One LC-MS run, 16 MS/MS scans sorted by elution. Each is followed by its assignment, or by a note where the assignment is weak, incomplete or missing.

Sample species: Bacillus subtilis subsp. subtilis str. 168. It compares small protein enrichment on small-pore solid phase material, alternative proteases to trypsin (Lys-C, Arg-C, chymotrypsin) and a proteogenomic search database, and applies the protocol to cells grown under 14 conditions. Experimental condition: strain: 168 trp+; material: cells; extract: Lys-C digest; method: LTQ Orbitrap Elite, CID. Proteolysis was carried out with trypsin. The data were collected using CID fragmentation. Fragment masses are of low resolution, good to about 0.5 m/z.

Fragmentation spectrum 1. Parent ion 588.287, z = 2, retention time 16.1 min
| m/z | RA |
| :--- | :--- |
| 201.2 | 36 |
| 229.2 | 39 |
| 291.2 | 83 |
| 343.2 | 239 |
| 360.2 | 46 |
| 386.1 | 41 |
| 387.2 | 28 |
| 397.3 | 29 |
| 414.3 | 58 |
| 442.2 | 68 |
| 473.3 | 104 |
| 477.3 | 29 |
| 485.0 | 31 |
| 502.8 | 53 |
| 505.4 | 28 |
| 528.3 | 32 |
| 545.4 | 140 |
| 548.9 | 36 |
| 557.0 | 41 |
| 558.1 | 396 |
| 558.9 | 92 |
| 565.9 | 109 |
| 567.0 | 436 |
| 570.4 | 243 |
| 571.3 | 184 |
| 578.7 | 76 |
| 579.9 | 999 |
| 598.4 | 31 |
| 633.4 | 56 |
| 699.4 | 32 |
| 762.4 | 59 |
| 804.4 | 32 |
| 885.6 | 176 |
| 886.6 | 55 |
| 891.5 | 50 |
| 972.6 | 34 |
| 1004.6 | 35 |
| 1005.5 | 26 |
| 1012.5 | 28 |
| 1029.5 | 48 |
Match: [Carbamyl]-QLEEQRSDK 0.70 / something unlisted 0.30
Measured neutral mass: 1174.559 Da
Annotated peaks:
| m/z | ion |
|---|---|
| 397.3 | b3-NH3+ |
| 414.3 | b3+ |
| 502.8 | y8++ |
| 505.4 | y4+ |
| 633.4 | y5+ |
| 762.4 | y6+ |
| 891.5 | y7+ |
| 1004.6 | y8+ |
| 1005.5 | y8+ iso1 |
| 1012.5 | b8-NH3+ |
| 1029.5 | b8+ |

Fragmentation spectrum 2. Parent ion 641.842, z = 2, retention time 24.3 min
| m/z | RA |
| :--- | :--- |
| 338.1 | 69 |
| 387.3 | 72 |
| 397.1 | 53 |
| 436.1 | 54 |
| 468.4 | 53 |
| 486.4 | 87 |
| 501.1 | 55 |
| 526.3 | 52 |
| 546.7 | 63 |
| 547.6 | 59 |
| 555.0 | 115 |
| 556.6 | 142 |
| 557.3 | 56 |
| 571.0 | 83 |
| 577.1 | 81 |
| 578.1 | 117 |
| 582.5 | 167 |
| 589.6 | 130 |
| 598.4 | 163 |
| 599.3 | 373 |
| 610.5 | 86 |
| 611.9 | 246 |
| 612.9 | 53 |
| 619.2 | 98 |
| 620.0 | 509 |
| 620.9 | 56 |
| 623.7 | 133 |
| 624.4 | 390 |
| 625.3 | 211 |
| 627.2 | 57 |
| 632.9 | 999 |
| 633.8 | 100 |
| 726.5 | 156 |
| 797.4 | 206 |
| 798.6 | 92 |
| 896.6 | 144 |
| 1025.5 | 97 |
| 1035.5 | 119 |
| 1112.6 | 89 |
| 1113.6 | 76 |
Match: [Carbamidomethyl]-ISEVAHNVQTK 0.85 / something unlisted 0.15
Modifications: carbamidomethylation on the N-terminus
Bonds covered: 7 of 10
Measured neutral mass: 1281.669 Da
Annotated peaks:
| m/z | ion |
|---|---|
| 387.3 | b3+ |
| 468.4 | b4-H2O+ |
| 486.4 | b4+ |
| 557.3 | b5+ |
| 589.6 | y5+ |
| 632.9 | prec-H2O++ |
| 726.5 | y6+ |
| 797.4 | y7+ |
| 798.6 | y7+ iso1 |
| 896.6 | y8+ |
| 1025.5 | y9+ |
| 1035.5 | b9+ |
| 1112.6 | y10+ |
| 1113.6 | y10+ iso1 |

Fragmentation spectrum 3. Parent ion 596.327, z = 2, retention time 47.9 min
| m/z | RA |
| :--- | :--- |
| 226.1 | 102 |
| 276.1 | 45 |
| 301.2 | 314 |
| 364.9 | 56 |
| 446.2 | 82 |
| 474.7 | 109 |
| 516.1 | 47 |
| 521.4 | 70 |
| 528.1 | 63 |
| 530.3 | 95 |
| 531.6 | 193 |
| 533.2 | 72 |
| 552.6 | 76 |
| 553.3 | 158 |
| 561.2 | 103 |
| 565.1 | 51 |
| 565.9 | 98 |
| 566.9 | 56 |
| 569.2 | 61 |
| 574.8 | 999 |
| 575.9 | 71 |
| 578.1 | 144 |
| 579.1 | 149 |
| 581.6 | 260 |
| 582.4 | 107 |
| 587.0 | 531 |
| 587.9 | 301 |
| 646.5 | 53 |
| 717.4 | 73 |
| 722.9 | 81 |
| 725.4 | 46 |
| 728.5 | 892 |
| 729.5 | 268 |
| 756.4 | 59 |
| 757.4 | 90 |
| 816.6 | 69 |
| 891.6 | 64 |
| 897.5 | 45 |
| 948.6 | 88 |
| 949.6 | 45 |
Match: [Carbamyl]-SLGYPSQIRK 0.90
Modifications: carbamylation on the N-terminus
Bonds covered: 5 of 9
Measured neutral mass: 1190.639 Da
Annotated peaks:
| m/z | ion |
|---|---|
| 226.1 | b2-H2O+ |
| 301.2 | b3+ |
| 364.9 | y6++ |
| 446.2 | b4-H2O+ or y7++ |
| 474.7 | y8++ |
| 531.6 | y9++ |
| 533.2 | a5+ |
| 561.2 | b5+ |
| 587.0 | prec-H2O++ |
| 728.5 | y6+ |
| 729.5 | y6+ iso1 |
| 891.6 | y7+ |
| 948.6 | y8+ |
| 949.6 | y8+ iso1 |

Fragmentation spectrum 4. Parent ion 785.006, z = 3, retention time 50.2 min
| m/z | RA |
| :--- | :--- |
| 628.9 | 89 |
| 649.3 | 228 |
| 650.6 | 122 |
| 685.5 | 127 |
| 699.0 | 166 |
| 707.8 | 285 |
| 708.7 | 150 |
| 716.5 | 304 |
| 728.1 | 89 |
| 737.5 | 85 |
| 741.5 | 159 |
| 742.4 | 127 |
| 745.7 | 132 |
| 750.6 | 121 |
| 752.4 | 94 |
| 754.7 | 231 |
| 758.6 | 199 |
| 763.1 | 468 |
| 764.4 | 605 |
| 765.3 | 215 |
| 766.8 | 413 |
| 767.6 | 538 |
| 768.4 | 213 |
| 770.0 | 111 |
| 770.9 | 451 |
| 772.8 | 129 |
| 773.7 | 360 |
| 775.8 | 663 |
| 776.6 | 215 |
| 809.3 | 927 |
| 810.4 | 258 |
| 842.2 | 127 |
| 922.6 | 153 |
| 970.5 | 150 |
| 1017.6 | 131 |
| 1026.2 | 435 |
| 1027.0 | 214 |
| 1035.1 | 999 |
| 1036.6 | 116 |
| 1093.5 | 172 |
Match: [Carbamyl]-KIEEQHEC[Carbamidomethyl]YGNIC[Carbamidomethyl]NDC[Carbamidomethyl]IK 0.45 / K[Carbamyl]IEEQHEC[Carbamidomethyl]YGNIC[Carbamidomethyl]NDC[Carbamidomethyl]IK 0.40 / something unlisted 0.15
Same sequence; the site is what is uncertain.
Measured neutral mass: 2351.996 Da
Annotated peaks, taking the likeliest candidate:
| m/z | ion |
|---|---|
| 628.9 | y10++ |
| 649.3 | y5+ |
| 716.5 | b11++ |
| 772.8 | b12++ |
| 773.7 | y12++ |
| 809.3 | y6+ |
| 810.4 | y6+ iso1 |
| 842.2 | y13++ |
| 922.6 | y7+ |
| 970.5 | y15++ |
| 1035.1 | y16++ |
| 1036.6 | y8+ |
| 1093.5 | y9+ |

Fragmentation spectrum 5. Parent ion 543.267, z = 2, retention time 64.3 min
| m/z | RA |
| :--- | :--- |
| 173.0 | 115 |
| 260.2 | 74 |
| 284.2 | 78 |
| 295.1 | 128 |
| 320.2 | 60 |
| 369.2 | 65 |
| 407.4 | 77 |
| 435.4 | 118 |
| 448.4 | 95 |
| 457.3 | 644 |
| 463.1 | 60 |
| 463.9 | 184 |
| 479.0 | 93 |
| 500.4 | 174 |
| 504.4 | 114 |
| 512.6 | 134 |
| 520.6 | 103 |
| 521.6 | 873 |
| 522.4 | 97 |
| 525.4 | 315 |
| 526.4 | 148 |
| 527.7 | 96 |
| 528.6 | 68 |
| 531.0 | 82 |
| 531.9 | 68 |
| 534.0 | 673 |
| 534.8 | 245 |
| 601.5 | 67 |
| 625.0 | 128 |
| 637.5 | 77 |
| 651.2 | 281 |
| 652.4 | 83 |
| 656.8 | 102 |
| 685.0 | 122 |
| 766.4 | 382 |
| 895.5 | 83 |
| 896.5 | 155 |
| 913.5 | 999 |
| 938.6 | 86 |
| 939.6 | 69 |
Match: TAFDFDK[Carbamyl]AK 0.80 / TAFDFDKAK[Carbamyl] 0.05
Same sequence; the site is what is uncertain.
Measured neutral mass: 1084.519 Da
Annotated peaks, taking the likeliest candidate:
| m/z | ion |
|---|---|
| 173.0 | b2+ |
| 320.2 | b3+ |
| 435.4 | b4+ |
| 448.4 | y7-H2O++ |
| 457.3 | y7++ |
| 504.4 | y4+ |
| 534.0 | prec-H2O++ |
| 651.2 | y5+ |
| 652.4 | y5+ iso1 |
| 766.4 | y6+ |
| 895.5 | y7-H2O+ |
| 896.5 | y7-NH3+ |
| 913.5 | y7+ |

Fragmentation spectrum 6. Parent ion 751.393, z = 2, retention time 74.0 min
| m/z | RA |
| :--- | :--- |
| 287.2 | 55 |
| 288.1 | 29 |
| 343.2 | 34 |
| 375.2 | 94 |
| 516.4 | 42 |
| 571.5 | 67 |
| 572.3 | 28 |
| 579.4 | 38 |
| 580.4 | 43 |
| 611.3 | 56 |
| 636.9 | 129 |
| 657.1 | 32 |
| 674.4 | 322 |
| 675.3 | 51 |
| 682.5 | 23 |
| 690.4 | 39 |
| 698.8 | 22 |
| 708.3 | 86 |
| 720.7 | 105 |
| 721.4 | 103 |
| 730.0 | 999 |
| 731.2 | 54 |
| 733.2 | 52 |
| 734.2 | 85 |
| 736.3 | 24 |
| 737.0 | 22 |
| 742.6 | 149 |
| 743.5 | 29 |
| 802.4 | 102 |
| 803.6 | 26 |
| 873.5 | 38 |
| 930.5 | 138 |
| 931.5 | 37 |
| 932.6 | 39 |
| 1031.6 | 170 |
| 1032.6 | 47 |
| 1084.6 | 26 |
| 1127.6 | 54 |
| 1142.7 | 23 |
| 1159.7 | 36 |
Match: [Carbamyl]-WLQTGAKPSDTVR 0.85 / something unlisted 0.15
Modifications: carbamylation on the N-terminus
Bonds covered: 8 of 12
Measured neutral mass: 1500.771 Da
Annotated peaks:
| m/z | ion |
|---|---|
| 343.2 | b2+ |
| 375.2 | y3+ |
| 516.4 | y10++ |
| 572.3 | b4+ |
| 580.4 | y11++ |
| 611.3 | b5-H2O+ |
| 636.9 | y12++ |
| 674.4 | y6+ |
| 675.3 | y6+ iso1 |
| 742.6 | prec-H2O++ |
| 802.4 | y7+ |
| 803.6 | y7+ iso1 |
| 873.5 | y8+ |
| 930.5 | y9+ |
| 931.5 | y9+ iso1 |
| 1031.6 | y10+ |
| 1032.6 | y10+ iso1 |
| 1127.6 | b10+ |
| 1159.7 | y11+ |

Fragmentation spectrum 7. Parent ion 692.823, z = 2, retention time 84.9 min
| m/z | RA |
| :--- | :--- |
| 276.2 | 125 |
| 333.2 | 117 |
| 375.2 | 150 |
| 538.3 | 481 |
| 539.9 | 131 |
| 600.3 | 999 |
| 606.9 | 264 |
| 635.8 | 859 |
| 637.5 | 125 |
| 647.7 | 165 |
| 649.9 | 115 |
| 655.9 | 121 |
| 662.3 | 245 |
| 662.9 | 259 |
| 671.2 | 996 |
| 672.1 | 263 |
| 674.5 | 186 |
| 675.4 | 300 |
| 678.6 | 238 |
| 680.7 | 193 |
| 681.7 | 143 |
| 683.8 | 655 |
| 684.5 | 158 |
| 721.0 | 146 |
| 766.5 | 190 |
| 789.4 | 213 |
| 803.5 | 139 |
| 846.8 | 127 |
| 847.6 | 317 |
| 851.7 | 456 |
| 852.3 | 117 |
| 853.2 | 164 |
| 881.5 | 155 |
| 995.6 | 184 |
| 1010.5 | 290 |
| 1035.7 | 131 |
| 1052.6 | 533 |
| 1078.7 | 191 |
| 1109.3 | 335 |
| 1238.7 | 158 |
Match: [Carbamyl]-AAFGNDEVYVEK 0.80 / something unlisted 0.20
Measured neutral mass: 1383.631 Da
Annotated peaks:
| m/z | ion |
|---|---|
| 276.2 | y2+ |
| 333.2 | b3+ |
| 375.2 | y3+ |
| 538.3 | y4+ |
| 600.3 | y10++ |
| 635.8 | y11++ |
| 637.5 | y5+ |
| 683.8 | prec-H2O++ |
| 766.5 | y6+ |
| 847.6 | b8+ |
| 881.5 | y7+ |
| 995.6 | y8+ |
| 1010.5 | b9+ |
| 1052.6 | y9+ |
| 1109.3 | b10+ |
| 1238.7 | b11+ |

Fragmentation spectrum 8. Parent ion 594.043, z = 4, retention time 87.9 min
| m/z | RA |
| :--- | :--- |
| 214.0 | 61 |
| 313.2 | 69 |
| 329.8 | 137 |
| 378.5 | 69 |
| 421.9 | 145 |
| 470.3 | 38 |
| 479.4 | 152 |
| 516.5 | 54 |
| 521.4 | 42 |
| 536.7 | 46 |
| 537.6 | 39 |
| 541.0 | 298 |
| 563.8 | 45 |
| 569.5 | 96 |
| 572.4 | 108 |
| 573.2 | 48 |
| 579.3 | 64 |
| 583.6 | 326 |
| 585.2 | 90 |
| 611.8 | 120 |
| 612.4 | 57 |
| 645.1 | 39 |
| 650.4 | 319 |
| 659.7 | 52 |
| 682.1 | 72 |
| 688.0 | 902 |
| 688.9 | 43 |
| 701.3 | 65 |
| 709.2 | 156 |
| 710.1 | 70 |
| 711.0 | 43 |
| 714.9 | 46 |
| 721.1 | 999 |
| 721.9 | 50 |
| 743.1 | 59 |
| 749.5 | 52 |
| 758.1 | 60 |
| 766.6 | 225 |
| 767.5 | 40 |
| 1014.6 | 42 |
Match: [Carbamyl]-GIVLDMKRETDDDSPHFQVK 0.85 / something unlisted 0.15
Modifications: carbamylation on the N-terminus
Bonds covered: 8 of 19
Measured neutral mass: 2372.143 Da
Annotated peaks:
| m/z | ion |
|---|---|
| 214.0 | b2+ |
| 313.2 | b3+ |
| 329.8 | y5++ |
| 421.9 | y7++ |
| 479.4 | y8++ |
| 536.7 | y9++ |
| 541.0 | b5+ |
| 611.8 | y15+++ |
| 650.4 | y16+++ |
| 688.0 | y17+++ |
| 709.2 | y12++ or b12++ |
| 721.1 | y18+++ |
| 766.6 | b13++ |

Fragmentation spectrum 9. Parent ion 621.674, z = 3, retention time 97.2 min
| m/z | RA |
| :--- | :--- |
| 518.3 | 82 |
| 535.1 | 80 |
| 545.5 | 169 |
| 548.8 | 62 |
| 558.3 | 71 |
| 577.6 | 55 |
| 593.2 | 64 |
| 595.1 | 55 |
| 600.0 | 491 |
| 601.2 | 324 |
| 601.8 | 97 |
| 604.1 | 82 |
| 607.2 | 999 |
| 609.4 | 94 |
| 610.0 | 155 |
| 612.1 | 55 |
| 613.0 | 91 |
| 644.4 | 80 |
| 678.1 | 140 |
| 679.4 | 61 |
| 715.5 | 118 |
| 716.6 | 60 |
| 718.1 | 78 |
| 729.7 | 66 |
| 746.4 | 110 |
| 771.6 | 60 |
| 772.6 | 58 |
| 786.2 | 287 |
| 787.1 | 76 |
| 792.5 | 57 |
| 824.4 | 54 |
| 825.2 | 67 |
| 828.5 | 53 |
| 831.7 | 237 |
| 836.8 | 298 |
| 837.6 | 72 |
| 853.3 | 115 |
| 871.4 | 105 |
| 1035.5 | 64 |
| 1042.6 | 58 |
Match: [Carbamyl]-AEQHGIINELAVLERK 0.60 / something unlisted 0.40
Measured neutral mass: 1862.000 Da
Annotated peaks:
| m/z | ion |
|---|---|
| 518.3 | b9++ |
| 545.5 | y4+ |
| 593.2 | y10++ |
| 644.4 | y5+ |
| 678.1 | y12++ |
| 679.4 | b6+ |
| 715.5 | y6+ |
| 746.4 | y13++ |
| 792.5 | b7+ |
| 828.5 | y7+ |
| 1035.5 | b9+ |

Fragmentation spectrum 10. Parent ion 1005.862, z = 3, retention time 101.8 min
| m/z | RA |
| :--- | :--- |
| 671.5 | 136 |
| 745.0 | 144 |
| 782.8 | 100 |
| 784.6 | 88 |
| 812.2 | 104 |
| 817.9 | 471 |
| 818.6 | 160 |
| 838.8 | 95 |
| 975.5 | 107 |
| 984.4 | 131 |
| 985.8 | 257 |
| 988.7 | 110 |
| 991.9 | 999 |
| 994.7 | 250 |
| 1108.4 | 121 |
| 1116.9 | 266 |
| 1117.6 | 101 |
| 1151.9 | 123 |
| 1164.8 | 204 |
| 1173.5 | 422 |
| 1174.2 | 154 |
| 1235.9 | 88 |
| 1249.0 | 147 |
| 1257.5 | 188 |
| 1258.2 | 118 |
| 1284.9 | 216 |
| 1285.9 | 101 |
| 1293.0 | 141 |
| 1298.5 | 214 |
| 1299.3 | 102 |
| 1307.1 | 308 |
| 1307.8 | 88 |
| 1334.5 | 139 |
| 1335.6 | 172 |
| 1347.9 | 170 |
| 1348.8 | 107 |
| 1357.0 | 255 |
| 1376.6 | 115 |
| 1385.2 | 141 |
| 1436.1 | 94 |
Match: [Carbamyl]-GFTTDIGGRTSHSAIMARSLEIPAVVGTK 0.30 / something unlisted 0.70
Measured neutral mass: 3014.564 Da
Annotated peaks:
| m/z | ion |
|---|---|
| 671.5 | y7+ |
| 745.0 | b21+++ |
| 784.6 | y8+ |
| 817.9 | y24+++ |
| 838.8 | b16++ or b24+++ |
| 984.4 | y19++ |
| 1116.9 | b21++ |
| 1173.5 | b22++ |
| 1257.5 | b24++ |
| 1307.1 | b25++ |
| 1334.5 | y26++ |
| 1385.2 | b27++ or y27++ |

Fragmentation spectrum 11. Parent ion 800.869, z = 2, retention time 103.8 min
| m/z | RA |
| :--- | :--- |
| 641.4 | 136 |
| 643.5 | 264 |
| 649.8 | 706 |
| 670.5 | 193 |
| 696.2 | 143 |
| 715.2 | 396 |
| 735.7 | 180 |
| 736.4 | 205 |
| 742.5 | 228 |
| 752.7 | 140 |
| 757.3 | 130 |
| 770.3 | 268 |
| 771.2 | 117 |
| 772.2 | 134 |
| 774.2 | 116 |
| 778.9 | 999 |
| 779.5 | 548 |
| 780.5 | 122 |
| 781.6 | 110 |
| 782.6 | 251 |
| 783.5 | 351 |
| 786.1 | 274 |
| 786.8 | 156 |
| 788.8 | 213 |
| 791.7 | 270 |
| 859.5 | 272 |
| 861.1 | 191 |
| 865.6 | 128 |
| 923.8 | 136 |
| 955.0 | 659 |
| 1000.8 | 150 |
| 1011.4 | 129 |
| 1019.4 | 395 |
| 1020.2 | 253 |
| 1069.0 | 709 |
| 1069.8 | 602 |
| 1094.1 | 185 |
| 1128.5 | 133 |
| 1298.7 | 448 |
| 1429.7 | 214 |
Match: [Carbamyl]-QMPQDVYEGYLSK 0.30 / something unlisted 0.70
Measured neutral mass: 1599.723 Da
Annotated peaks:
| m/z | ion |
|---|---|
| 649.8 | y11++ |
| 742.5 | b6+ |
| 859.5 | y7+ |
| 1298.7 | y11+ |
| 1429.7 | y12+ |

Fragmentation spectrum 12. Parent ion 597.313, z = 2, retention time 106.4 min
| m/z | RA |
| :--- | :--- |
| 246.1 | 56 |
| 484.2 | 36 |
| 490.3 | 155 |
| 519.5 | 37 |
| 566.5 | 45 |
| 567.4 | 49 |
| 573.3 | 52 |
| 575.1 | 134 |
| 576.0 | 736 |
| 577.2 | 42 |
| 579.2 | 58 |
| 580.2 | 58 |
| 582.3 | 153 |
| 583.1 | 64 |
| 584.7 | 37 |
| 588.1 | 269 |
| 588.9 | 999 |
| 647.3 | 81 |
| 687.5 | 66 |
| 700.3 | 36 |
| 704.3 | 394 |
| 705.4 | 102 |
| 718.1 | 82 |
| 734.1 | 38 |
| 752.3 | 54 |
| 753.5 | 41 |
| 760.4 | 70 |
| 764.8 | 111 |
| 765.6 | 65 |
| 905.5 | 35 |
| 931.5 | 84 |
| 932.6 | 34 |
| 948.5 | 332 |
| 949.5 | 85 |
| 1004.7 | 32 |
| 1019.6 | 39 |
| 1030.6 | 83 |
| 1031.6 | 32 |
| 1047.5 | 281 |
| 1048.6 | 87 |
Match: [Carbamyl]-LREMMPFVK 0.85 / something unlisted 0.15
Modifications: carbamylation on the N-terminus
Bonds covered: 6 of 8
Measured neutral mass: 1192.611 Da
Annotated peaks:
| m/z | ion |
|---|---|
| 246.1 | y2+ |
| 490.3 | y4+ |
| 519.5 | y8++ |
| 573.3 | b4+ |
| 588.1 | prec-H2O++ |
| 704.3 | b5+ |
| 705.4 | b5+ iso1 |
| 752.3 | y6+ |
| 931.5 | b7-NH3+ |
| 932.6 | b7-NH3+ iso1 |
| 948.5 | b7+ |
| 949.5 | b7+ iso1 |
| 1030.6 | b8-NH3+ |
| 1031.6 | b8-NH3+ iso1 |
| 1047.5 | b8+ |
| 1048.6 | b8+ iso1 |

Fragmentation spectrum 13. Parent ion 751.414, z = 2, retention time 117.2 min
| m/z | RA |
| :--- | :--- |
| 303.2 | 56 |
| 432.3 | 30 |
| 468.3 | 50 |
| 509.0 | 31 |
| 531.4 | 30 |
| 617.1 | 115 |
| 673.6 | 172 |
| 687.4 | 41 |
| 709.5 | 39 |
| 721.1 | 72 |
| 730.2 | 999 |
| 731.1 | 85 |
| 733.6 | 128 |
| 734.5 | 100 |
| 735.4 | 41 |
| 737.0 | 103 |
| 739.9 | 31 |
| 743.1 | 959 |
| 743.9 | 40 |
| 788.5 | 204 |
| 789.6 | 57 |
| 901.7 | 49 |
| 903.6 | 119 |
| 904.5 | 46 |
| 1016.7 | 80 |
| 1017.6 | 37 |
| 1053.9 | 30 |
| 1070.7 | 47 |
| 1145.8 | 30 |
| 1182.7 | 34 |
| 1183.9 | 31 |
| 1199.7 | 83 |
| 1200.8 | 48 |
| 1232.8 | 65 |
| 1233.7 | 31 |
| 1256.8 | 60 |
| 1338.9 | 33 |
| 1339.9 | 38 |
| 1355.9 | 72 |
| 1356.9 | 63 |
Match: [Carbamyl]-LLSELDTRVEGVK 0.90
Modifications: carbamylation on the N-terminus
Bonds covered: 12 of 12
Measured neutral mass: 1500.813 Da
Annotated peaks:
| m/z | ion |
|---|---|
| 303.2 | y3+ |
| 432.3 | y4+ |
| 468.3 | b4-H2O+ |
| 509.0 | y9++ |
| 531.4 | y5+ |
| 617.1 | y11++ |
| 673.6 | y12++ |
| 687.4 | y6+ |
| 788.5 | y7+ |
| 789.6 | y7+ iso1 |
| 903.6 | y8+ |
| 904.5 | y8+ iso1 |
| 1016.7 | y9+ |
| 1017.6 | y9+ iso1 |
| 1070.7 | b9+ |
| 1145.8 | y10+ |
| 1182.7 | b10-NH3+ |
| 1199.7 | b10+ |
| 1200.8 | b10+ iso1 |
| 1232.8 | y11+ |
| 1233.7 | y11+ iso1 |
| 1256.8 | b11+ |
| 1338.9 | b12-NH3+ |
| 1355.9 | b12+ |
| 1356.9 | b12+ iso1 |

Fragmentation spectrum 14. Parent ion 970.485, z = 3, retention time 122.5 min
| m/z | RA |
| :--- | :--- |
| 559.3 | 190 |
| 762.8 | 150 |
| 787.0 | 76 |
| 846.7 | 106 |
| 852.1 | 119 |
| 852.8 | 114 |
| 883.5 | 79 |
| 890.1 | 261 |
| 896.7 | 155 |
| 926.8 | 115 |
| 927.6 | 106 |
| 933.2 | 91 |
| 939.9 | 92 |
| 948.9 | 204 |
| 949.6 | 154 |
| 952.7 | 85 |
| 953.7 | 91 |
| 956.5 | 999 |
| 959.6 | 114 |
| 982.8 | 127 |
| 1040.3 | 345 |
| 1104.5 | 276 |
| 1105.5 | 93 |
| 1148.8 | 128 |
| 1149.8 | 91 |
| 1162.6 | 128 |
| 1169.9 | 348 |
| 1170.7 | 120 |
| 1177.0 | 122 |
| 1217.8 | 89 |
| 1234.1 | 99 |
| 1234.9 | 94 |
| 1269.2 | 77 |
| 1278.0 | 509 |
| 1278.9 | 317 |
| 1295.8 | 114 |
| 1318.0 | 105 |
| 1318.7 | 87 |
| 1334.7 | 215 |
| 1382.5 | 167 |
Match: [Carbamyl]-AQISEMKDGDVLVLENVRFYPGEEK 0.80 / something unlisted 0.20
Measured neutral mass: 2908.433 Da
Annotated peaks:
| m/z | ion |
|---|---|
| 559.3 | y5+ |
| 890.1 | y23+++ |
| 896.7 | y15++ |
| 982.8 | y17++ |
| 1040.3 | y18++ |
| 1104.5 | y19++ |
| 1169.9 | y20++ |
| 1234.1 | y21++ |
| 1278.0 | y22++ |
| 1318.0 | b23++ |
| 1382.5 | b24++ |

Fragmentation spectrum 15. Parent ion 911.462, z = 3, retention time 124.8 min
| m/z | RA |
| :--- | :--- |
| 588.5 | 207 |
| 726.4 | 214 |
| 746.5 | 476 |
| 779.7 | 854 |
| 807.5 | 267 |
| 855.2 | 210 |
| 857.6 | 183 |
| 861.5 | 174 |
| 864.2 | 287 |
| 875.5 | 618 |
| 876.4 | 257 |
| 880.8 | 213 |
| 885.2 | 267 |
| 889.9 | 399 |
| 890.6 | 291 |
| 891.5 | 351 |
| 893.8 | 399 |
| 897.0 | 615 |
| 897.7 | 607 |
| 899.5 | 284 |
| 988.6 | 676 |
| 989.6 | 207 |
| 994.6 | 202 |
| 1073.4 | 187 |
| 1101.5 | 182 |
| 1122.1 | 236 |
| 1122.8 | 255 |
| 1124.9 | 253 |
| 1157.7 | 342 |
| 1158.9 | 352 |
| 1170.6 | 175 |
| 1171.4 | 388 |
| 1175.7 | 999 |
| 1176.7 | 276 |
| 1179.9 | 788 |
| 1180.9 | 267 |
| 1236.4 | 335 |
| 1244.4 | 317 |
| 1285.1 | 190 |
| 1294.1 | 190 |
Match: LGGTC[Carbamidomethyl]LNEGC[Carbamidomethyl]IPTK[Carbamyl]SLLESANVLDK 0.40 / something unlisted 0.60
Measured neutral mass: 2731.364 Da
Annotated peaks:
| m/z | ion |
|---|---|
| 588.5 | y5+ |
| 746.5 | y7+ |
| 779.7 | y14++ |
| 807.5 | b15-H2O++ |
| 855.2 | y23+++ |
| 864.2 | b16-H2O++ |
| 875.5 | y8+ |
| 876.4 | y8+ iso1 |
| 988.6 | y9+ |
| 989.6 | y9+ iso1 |
| 1073.4 | b20++ |
| 1101.5 | y10+ |
| 1122.8 | y20++ |
| 1170.6 | b22-H2O++ or y11-H2O+ |
| 1175.7 | b11+ |
| 1176.7 | b11+ iso1 |
| 1179.9 | b22++ |
| 1236.4 | b23++ |
| 1294.1 | b24++ |

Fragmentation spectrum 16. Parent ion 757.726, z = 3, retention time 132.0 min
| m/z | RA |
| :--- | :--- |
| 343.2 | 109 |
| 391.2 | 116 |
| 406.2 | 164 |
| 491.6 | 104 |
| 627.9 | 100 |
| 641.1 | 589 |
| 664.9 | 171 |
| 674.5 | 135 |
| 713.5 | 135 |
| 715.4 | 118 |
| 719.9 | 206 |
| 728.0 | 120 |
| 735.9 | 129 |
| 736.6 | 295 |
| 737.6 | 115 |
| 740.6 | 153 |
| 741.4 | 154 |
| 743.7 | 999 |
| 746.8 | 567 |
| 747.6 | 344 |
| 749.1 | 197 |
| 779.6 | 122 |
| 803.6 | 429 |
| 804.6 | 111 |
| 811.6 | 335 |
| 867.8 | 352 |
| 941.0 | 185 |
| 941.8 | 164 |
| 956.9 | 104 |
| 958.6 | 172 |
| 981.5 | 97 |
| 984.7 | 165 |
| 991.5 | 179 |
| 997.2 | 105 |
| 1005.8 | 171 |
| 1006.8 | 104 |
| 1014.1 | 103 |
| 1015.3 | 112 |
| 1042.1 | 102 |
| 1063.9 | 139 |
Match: [Carbamyl]-AFEFKLPDIGEGIHEGEIVK 0.80 / something unlisted 0.20
Measured neutral mass: 2270.156 Da
Annotated peaks:
| m/z | ion |
|---|---|
| 391.2 | b3+ |
| 491.6 | y9++ |
| 627.9 | y17+++ |
| 641.1 | y12++ |
| 674.5 | y6+ |
| 746.8 | y14++ |
| 779.6 | b6+ |
| 803.6 | y15++ |
| 811.6 | y7+ |
| 867.8 | y16++ |
| 981.5 | y9+ |
| 991.5 | b8+ |
| 1005.8 | y18++ |